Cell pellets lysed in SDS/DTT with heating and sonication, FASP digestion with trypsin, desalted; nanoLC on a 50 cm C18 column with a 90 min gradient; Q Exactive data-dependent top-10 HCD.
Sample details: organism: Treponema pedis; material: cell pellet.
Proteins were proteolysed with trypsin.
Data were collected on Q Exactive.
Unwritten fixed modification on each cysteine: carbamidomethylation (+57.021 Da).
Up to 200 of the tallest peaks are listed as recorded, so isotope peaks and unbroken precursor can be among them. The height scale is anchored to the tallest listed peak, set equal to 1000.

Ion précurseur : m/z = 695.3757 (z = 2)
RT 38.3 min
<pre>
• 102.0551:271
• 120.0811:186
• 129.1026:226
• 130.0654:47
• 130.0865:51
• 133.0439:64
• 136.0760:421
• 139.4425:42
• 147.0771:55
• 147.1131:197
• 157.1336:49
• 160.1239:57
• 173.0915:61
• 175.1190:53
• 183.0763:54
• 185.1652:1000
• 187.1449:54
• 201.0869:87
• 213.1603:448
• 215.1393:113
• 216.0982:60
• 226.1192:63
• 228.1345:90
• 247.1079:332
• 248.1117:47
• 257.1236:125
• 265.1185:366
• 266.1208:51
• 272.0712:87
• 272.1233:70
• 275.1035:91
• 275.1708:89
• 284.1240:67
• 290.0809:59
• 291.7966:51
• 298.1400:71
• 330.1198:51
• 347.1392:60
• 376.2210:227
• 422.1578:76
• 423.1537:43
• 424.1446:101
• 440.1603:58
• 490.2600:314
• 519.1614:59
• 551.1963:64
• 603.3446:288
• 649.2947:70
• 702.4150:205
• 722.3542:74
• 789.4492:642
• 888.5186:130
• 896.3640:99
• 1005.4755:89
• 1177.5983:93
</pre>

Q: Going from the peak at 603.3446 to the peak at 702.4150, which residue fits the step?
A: The observed gap, 99.0704, agrees with the residue mass of valine (V), 99.0684.

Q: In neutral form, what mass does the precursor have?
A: Evaluating 2 × (m/z − 1.00728) gives 1388.737 Da.

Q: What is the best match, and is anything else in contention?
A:
1. LVECVSVINTGAK [very high]

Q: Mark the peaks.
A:
ion	m/z
Imm-E	102.0551
y1-H2O	129.1026
y1-NH3	130.0865
Imm-C(cam)	133.0439
y1	147.1131
a2	185.1652
b2	213.1603
internal-NT	216.0982
internal-IN	228.1345
internal-EC-H2O	272.0712
y3	275.1708
internal-EC	290.0809
internal-CVS	347.1392
y4	376.2210
y5	490.2600
y6	603.3446
y7	702.4150
y8	789.4492
y9	888.5186
y11	1177.5983

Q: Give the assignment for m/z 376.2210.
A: The identity of the m/z 376.2210 peak is y4: the last 4 residues (TGAK), charge 1+.

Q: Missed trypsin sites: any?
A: None were missed.

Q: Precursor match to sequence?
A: The theoretical value, m/z 695.3740, yields a relative error of +2.5 ppm.